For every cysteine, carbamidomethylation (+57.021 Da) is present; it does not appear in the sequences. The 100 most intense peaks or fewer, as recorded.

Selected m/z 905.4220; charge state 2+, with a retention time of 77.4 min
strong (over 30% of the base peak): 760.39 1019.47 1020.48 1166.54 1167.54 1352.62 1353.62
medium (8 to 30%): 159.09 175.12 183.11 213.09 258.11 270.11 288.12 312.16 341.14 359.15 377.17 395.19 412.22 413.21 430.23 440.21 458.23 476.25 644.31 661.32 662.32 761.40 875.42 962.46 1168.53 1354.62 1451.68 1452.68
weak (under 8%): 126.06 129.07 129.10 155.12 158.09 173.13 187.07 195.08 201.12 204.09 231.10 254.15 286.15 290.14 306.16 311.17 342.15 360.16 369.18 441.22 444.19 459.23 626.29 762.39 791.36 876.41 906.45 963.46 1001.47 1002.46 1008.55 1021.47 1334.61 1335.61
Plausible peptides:
* AGETVWFGSDVGQVSDR - 99%
Chemical formula: C78H116N22O28
Theoretical neutral mass: 1808.8329 Da
Share of listed intensity explained: 90%
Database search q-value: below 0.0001
Protein match: Aminopeptidase (pepC, A0AAX1K125)
Position in protein: 310-326
Species: Streptococcus mutans
Observed mass: 1808.829 Da
Order not shown by the fragments: A1-G2, G12-Q13
Peaks accounted for: 1352.62 -> y12, 1019.47 -> y10, 1166.54 -> y11, 1353.62 -> y12 13C, 1167.54 -> y11 13C, 760.39 -> y7, 1020.48 -> y10 13C, 341.14 -> b4-H2O, 175.12 -> y1, 661.32 -> y6, 440.21 -> b5-H2O, 1354.62 -> y12 13C2, 359.15 -> b4, 962.46 -> y9, 270.11 -> internal GET-H2O, 377.17 -> y3, 213.09 -> internal ET-H2O, 258.11 -> b3, 761.40 -> y7 13C, 1451.68 -> y13, 159.09 -> W immonium, 662.32 -> y6 13C, 288.12 -> internal GET, 644.31 -> b6, 458.23 -> b5, 476.25 -> y4, 183.11 -> internal TV-H2O, 1452.68 -> y13 13C, 430.23 -> a5, 875.42 -> y8, 231.10 -> internal ET, 963.46 -> y9 13C, 129.07 -> b2, 626.29 -> b6-H2O, 342.15 -> b4-H2O 13C, 201.12 -> internal TV, 1335.61 -> y12-NH3, 441.22 -> b5-H2O 13C, 187.07 -> internal GE, 791.36 -> b7, 286.15 -> internal VW, 173.13 -> internal TV-CO, 1334.61 -> b13, 459.23 -> b5 13C, 1002.46 -> y10-NH3, 1001.47 -> y10-H2O, 158.09 -> y1-NH3, 360.16 -> b4 13C, 290.14 -> y2

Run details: Material from Streptococcus mutans serotype C was analysed. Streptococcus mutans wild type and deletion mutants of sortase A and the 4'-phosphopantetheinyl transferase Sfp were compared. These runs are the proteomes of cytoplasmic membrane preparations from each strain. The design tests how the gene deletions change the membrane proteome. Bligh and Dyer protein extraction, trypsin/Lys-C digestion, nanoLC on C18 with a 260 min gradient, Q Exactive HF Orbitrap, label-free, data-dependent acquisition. Sample conditions: material: cytoplasmic membrane; medium: Terleckyj defined medium; genotype: srtA deletion. The proteins had been digested by trypsin. The instrument in this experiment was Q Exactive HF.